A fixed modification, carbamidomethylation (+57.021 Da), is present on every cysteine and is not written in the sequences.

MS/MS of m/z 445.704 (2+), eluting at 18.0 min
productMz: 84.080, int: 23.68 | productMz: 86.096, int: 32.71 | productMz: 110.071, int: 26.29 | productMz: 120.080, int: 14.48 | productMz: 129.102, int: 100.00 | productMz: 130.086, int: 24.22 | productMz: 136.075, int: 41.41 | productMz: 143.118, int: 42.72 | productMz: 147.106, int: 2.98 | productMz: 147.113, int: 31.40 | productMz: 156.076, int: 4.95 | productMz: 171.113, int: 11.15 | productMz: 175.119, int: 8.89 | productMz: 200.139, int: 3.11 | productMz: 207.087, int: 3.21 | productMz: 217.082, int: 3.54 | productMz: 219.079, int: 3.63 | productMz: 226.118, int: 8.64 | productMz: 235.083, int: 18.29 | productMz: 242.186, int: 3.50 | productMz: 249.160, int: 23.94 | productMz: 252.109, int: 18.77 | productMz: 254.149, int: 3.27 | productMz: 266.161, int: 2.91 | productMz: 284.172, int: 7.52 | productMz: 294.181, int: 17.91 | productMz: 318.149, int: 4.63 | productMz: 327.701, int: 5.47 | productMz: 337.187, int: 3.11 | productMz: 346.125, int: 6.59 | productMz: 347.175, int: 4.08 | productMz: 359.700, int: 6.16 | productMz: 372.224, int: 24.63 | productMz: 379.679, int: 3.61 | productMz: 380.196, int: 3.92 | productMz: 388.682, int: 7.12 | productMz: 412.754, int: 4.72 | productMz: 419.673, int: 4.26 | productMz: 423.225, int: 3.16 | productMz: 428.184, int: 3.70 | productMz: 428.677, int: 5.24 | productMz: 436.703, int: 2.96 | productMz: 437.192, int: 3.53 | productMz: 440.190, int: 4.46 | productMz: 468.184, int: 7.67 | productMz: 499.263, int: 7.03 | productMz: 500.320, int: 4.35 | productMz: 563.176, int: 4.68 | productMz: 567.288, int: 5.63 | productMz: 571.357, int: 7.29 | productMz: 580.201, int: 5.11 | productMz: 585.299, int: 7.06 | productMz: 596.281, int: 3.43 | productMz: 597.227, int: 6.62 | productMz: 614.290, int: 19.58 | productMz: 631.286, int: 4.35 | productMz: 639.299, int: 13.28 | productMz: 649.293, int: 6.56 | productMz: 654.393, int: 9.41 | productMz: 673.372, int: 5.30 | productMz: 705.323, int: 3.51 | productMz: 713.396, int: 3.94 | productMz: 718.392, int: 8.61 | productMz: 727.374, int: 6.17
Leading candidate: NHSEEFK 99%
Calculated monoisotopic mass: 889.3930 Da; Share of listed intensity explained: 47%; Bonds covered: 5 of 6; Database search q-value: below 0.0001; Order not shown by the fragments: S3-E4
Matched peaks: y1-H2O+ = 129.102; y1+ = 147.113; immonium H = 110.071; y1-NH3+ = 130.086; immonium K-NH3 = 84.080; b2+ = 252.109; b2-NH3+ = 235.083; y2+ = 294.181; immonium F = 120.080; y5+ = 639.299; b4+ = 468.184; y6++ = 388.682; b5+ = 597.227; SEE internal = 346.125; b5-NH3+ = 580.201; a4+ = 440.190; y6-H2O++ = 379.679; precursor-NH3++ = 437.192; y3+ = 423.225; precursor-H2O++ = 436.703
Looks chimeric with: GLM[Oxidation]AKPQK (2+), giving b2+ = 171.113; b3+ = 318.149; y3+ = 372.224; y4+ = 500.320; y5+ = 571.357; y6+ = 718.392

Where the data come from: Material from Prevotella intermedia ATCC 25611 = DSM 20706 was analysed. The sample: strain: ATCC 25611; medium: brain-heart infusion and tryptic soy broth with hemin, vitamin K and cysteine; time: 24 h growth. The protein sample was treated with trypsin for digestion. The measurements were made on Orbitrap Fusion Lumos.